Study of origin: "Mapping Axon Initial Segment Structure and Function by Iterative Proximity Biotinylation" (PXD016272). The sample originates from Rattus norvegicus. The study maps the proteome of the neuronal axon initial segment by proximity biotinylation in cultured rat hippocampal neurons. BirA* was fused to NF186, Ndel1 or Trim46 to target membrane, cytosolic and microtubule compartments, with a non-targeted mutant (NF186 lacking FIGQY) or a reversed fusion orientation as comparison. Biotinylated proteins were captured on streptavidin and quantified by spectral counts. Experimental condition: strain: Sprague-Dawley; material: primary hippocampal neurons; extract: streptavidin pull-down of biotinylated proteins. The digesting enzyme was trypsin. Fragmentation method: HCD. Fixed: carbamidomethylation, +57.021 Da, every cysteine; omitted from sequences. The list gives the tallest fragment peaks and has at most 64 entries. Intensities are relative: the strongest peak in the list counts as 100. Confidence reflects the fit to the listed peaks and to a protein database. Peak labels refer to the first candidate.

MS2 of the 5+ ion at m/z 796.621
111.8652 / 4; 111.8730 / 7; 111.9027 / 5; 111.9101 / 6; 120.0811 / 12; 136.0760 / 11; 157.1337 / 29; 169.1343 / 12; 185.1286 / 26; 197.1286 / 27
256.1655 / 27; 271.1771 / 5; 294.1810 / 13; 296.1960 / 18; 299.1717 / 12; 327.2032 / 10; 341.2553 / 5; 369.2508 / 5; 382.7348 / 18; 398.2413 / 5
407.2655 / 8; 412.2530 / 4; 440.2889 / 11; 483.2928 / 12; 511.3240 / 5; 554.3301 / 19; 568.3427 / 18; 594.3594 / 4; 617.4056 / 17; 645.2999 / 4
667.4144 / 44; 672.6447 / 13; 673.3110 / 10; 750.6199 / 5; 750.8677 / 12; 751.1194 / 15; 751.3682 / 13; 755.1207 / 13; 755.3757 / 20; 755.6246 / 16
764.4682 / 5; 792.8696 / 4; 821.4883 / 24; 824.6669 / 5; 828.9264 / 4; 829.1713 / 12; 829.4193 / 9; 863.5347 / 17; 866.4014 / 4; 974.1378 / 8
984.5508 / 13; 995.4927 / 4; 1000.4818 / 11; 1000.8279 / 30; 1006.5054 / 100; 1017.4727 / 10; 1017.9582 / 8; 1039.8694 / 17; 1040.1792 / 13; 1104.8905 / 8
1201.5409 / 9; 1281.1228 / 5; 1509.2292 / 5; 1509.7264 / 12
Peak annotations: 294.1810: y2 +FK; 407.2655: y3 +I; 617.4056: y5 +PI; 382.7348: y6^2 +F; 821.4883: y7 +G; 984.5508: y8 +Y; 1281.1228: y22^2; 974.1378: y26^3; 1509.2292: y27^2 +P; 1006.5054: y27^3; 1104.8905: y30^3 +PVV; 185.1286: b2 +AI; 256.1655: b3 +A; 369.2508: b4 +I; 440.2889: b5 +A; 511.3240: b6 +A; 568.3427: b7 +G; 667.4144: b8 +V; 764.4682: b9 +P; 863.5347: b10 +V; 157.1337: a2; 341.2553: a4; 169.1343: int VP-CO; 197.1286: int VP; 296.1960: int VPV; 299.1717: int AAGV; 327.2032: int AIAA; 120.0811: Imm-F; 136.0760: Imm-Y; 1509.7264: y27^2 iso1
Call: AIAIAAGVPVVPGTNSPINSLHEAHEFSNTYGFPIIFK (0.90)
Monoisotopic mass: 3978.0680 Da; Share of listed intensity explained: 61%; Bond coverage: 18 of 37; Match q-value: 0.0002; Protein: Pyruvate carboxylase, mitochondrial (Pc, P52873); Location: 157-194; Species: Rattus norvegicus; Residues whose order the peaks leave open: A1-I2, G13-S16, P17-T30, P34-I35, F37-K38